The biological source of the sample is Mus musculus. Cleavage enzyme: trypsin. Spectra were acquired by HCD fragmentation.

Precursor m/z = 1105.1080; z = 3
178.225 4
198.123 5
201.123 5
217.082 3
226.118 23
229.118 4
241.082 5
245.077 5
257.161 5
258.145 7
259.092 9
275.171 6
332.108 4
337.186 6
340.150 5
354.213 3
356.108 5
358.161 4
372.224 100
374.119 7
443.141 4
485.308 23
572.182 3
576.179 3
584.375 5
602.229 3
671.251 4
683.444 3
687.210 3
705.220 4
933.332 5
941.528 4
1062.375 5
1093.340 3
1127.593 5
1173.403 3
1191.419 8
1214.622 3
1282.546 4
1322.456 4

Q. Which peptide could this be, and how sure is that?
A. EVEEDSEDEEMSEDEDDSSGEEEVVIPQK, 0.99

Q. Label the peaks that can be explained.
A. int PQ-CO = 198.123 | a2 = 201.123 | int SE = 217.082 | int PQ = 226.118 | b2 = 229.118 | int EE-H2O = 241.082 | int ED = 245.077 | y2-H2O = 257.161 | y2-NH3 = 258.145 | int EE = 259.092 | y2 = 275.171 | int EDS = 332.108 | b3-H2O = 340.150 | y3-H2O = 354.213 | int EED-H2O = 356.108 | b3 = 358.161 | y3 = 372.224 | int EED = 374.119 | y4 = 485.308 | y5 = 584.375 | b5 = 602.229 | b6-H2O = 671.251 | y6 = 683.444 | b8 = 933.332 | y8 = 941.528 | b9 = 1062.375 | y10 = 1127.593 | b10-H2O = 1173.403 | b10 = 1191.419 | y11 = 1214.622 | b11 = 1322.456

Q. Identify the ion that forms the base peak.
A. The peak at m/z 372.224 belongs to y3, i.e. the last 3 residues (PQK), charge 1+.

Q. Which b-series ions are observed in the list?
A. b2, b3, b5, b8, b9, b10 and b11.

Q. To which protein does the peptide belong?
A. Nucleolin (Ncl, P09405), residues 23 to 51.